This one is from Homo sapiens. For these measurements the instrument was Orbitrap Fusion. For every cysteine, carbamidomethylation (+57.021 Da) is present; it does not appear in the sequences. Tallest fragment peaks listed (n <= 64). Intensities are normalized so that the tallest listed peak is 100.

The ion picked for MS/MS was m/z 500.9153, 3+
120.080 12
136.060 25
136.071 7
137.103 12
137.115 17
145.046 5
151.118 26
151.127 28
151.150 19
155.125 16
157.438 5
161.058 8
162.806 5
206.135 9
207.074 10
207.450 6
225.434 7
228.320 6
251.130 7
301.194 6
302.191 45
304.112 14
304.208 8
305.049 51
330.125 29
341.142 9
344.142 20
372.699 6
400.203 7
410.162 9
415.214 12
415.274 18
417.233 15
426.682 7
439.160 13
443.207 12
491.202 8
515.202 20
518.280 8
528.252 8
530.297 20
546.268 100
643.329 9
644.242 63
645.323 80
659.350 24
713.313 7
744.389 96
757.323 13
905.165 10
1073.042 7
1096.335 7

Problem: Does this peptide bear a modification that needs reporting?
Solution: Yes, modified as follows: a heavy SILAC label on K1, phosphorylation on S2 and a heavy SILAC label on K12.

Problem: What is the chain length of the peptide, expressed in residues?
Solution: Residue count: 12.

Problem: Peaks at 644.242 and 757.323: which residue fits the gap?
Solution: The observed gap, 113.081, agrees with the residue mass of leucine or isoleucine (L/I), 113.084.

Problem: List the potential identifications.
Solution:
1) K[Label:13C(6)15N(2)]S[Phospho]PNELVDDLFK[Label:13C(6)15N(2)], 99%

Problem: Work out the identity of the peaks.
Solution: y1 (155.125), y2 (302.191), y3 (415.274), y4 (530.297), y5 (645.323), y6 (744.389), y6++ (372.699), b2 (304.112), b4 (515.202), b5 (644.242), b6 (757.323), y1-H2O (137.115), b2-H3PO4 (206.135), b5-H3PO4 (546.268), b6-H3PO4 (659.350), internal-VDD (330.125), internal-PNE (341.142), internal-DDL (344.142), internal-LVDD (443.207), internal-DDLF (491.202), imm F (120.080)

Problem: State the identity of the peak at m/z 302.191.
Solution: m/z 302.191 is identified as y2, representing the last 2 residues (FK), charge 1+.

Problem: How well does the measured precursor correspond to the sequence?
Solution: Compared with the calculated m/z (500.9154), the error amounts to -0.2 ppm.

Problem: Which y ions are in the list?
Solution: y1, y2, y3, y4, y5 and y6.

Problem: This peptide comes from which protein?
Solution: NSFL1 cofactor p47 (NSFL1C, Q9UNZ2), residues 113 to 124.